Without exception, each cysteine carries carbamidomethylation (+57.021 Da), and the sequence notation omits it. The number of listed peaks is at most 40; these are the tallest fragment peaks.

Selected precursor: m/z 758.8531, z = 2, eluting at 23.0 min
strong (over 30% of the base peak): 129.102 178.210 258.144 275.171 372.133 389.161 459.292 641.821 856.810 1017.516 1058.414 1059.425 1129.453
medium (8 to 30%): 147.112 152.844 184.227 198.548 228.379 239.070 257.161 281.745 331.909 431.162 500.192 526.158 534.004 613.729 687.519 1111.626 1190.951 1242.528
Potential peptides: {"M[Dioxidation]AHQSQDLDAIQK": "85%", "something unlisted": "15%"}
PTMs: dioxidation on M1
Elemental formula: C61H101N19O24S
Explained intensity: 59%
Taxon: Flavobacterium johnsoniae
Fragment ions: y1 +K = 147.112; y2 +Q = 275.171; y4 +AI = 459.292; y9 = 1017.516; y11²⁺ +HQ = 641.821; b3 +M[Dioxidation]AH = 372.133; b4 +Q = 500.192; b9 = 1058.414; b10 +A = 1129.453; b11 +I = 1242.528; y1-H2O = 129.102; y2-H2O = 257.161; y2-NH3 = 258.144; b9 13C = 1059.425

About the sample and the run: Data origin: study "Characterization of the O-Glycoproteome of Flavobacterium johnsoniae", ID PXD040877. Sample species: Flavobacterium johnsoniae UW101. The sample: strain: UW101; extract: SDS-PAGE gel bands, trypsin digest. Protein cleavage by trypsin. These spectra were measured on Orbitrap Fusion Lumos.